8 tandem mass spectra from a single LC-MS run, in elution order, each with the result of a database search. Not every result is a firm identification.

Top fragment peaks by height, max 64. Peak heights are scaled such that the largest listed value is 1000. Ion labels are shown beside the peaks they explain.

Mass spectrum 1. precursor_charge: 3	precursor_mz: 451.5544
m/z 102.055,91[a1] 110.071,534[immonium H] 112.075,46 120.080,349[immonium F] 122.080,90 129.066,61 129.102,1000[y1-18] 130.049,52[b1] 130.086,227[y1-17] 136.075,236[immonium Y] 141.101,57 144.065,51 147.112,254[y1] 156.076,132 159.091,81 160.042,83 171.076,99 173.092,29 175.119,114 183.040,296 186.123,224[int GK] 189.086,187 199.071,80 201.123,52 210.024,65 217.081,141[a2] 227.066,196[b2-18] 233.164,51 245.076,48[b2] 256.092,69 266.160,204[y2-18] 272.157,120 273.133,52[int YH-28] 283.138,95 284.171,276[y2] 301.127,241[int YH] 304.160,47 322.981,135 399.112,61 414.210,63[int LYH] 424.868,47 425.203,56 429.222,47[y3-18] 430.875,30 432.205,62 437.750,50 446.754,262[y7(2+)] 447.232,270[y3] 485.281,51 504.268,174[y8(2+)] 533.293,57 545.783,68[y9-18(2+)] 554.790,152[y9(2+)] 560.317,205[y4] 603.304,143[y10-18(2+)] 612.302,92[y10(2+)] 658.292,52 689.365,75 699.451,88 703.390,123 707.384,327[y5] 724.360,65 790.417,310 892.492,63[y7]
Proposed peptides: {"[+27.9949]-TDTDGKFLYHK": "fairly confident, 85%", "T[+27.9949]DTDGKFLYHK": "doubtful, 5%"}
Same sequence; the site is what is uncertain.
Intensity explained: 65% | Neutral mass: 1351.641 Da

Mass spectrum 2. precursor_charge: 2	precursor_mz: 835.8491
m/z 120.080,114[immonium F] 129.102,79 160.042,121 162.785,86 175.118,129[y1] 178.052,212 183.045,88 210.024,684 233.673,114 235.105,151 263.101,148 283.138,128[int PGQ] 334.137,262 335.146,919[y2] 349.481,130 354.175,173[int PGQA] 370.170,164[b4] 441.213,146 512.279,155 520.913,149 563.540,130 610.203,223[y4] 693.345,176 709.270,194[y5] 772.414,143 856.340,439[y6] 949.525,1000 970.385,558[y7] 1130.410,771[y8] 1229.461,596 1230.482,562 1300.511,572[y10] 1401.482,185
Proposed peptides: {"SPGQAVC[+57.0215]NFVC[+57.0215]DC[+57.0215]R via the M+1 peak": "confident, 99%"}
Intensity explained: 45% | Neutral mass: 1669.684 Da (M+1 peak)

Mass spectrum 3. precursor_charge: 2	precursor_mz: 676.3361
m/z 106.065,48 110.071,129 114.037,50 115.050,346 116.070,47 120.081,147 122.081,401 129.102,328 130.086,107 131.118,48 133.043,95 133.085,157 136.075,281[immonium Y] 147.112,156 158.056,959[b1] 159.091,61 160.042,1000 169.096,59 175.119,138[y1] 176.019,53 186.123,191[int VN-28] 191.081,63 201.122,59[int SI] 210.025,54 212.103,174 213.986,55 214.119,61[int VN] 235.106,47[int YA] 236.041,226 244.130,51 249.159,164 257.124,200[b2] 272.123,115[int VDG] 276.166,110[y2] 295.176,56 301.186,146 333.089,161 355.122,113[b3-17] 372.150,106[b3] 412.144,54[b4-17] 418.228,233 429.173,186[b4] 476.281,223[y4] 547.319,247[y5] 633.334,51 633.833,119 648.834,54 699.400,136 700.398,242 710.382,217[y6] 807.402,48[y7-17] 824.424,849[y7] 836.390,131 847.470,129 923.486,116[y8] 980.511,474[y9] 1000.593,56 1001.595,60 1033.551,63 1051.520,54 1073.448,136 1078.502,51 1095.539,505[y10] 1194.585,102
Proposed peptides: {"[+43.0058]-NVDGVNYASITR": "fairly confident, 85%", "none of these": "doubtful, 15%"}
Intensity explained: 47% | Neutral mass: 1350.658 Da

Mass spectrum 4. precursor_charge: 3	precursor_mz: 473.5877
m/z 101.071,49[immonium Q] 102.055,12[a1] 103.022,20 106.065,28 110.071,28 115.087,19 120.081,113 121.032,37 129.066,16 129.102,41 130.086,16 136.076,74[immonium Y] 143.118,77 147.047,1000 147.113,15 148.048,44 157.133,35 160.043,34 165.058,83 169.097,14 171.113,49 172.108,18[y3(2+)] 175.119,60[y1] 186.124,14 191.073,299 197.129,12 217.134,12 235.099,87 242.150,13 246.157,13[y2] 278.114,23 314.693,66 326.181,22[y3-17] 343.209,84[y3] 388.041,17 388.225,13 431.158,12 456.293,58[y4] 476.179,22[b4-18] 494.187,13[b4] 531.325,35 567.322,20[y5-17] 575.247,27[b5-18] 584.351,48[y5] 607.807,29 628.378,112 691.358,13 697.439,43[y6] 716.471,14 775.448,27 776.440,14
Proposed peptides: {"ESYNVQLQLPAR via the M+1 peak": "confident, 99%"}
Intensity explained: 18% | Neutral mass: 1417.741 Da (M+1 peak)

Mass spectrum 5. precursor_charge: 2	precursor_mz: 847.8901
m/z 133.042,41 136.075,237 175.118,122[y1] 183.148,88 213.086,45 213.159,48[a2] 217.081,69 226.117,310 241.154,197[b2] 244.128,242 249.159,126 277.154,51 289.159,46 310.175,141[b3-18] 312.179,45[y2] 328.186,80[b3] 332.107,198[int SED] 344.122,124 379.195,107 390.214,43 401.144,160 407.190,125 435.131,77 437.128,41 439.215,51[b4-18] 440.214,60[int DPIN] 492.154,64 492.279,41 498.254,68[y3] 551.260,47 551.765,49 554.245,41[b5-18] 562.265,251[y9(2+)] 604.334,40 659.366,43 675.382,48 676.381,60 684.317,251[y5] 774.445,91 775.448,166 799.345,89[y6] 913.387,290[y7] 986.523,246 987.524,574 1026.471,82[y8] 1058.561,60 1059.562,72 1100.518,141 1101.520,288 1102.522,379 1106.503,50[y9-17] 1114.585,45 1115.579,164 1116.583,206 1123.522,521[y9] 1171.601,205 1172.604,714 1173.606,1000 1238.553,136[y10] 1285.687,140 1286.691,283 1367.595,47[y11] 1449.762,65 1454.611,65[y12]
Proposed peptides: {"[+27.9949]-LVSEDPINDGEWHR": "leaning, 80%", "none of these": "doubtful, 20%"}
Neutral mass: 1693.766 Da

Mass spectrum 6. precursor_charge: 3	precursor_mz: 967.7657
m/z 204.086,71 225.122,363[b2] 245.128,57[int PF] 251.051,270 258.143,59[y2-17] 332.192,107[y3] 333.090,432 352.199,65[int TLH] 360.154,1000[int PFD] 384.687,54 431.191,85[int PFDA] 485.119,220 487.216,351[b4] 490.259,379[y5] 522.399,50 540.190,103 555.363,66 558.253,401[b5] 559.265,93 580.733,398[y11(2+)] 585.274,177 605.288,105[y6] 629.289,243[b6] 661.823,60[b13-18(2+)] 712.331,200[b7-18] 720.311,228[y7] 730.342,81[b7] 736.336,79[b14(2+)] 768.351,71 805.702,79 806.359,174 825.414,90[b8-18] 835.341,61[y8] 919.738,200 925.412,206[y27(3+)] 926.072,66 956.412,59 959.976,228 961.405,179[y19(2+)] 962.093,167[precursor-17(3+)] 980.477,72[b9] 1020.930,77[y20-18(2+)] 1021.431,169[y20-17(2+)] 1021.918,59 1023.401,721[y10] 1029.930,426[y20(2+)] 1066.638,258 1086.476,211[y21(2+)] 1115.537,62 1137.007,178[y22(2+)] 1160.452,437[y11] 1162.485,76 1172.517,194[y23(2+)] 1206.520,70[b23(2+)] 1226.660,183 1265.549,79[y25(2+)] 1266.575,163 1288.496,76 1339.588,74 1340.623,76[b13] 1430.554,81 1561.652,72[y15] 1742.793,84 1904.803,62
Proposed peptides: {"[+27.9949]-VPFDAATLHTSTAMAAQHGMDDDGTGQK": "fairly confident, 85%", "none of these": "doubtful, 15%"}
Intensity explained: 68% | Neutral mass: 2900.275 Da

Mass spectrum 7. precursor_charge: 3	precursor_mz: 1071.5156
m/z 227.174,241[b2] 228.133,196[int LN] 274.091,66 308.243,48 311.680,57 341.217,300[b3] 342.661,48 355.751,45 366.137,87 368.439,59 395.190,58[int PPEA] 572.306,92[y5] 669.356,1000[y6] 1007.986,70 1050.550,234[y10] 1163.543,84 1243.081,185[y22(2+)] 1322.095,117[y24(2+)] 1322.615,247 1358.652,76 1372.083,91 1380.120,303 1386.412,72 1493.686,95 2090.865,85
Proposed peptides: {"LLNLDGTC[+57.0215]ADSYSFVFSRDPNGLPPEAQK via the M+1 peak": "doubtful, 20%", "LLNLDGTC[+57.0215]ADSYSFVFSRDPN[+0.9840]GLPPEAQK": "doubtful, 15%", "none of these": "leaning, 65%"}
Neutral mass: 3211.525 Da (M+1 peak)

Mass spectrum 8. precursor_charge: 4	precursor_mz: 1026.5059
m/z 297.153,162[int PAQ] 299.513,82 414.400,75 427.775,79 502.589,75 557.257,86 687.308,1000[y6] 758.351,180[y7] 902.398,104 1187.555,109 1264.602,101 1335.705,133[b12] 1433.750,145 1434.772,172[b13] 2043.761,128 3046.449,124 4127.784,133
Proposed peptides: {"ITSVVQQ[+0.9840]HQEALVPAQPQLNVC[+57.0215]NWAVMNWAPPGC[+57.0215]EK via the M+2 peak": "doubtful, 20%", "ITSVVQQHQ[+0.9840]EALVPAQPQLNVC[+57.0215]NWAVMNWAPPGC[+57.0215]EK via the M+2 peak": "doubtful, 20%", "ITSVVQ[+0.9840]QHQEALVPAQPQLNVC[+57.0215]NWAVMNWAPPGC[+57.0215]EK via the M+2 peak": "doubtful, 15%", "none of these": "tentative, 45%"}
Neutral mass: 4101.994 Da (M+2 peak)

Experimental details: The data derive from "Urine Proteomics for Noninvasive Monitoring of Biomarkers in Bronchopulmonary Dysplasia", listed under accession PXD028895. Taxonomy: Homo sapiens. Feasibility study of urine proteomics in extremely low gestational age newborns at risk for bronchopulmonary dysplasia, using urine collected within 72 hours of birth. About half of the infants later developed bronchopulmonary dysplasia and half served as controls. Experimental condition: material: urine; time: within 72 hours of birth; extract: MStern Blotting tryptic digest. The proteins had been digested by trypsin. Spectra were recorded on Q Exactive using HCD fragmentation.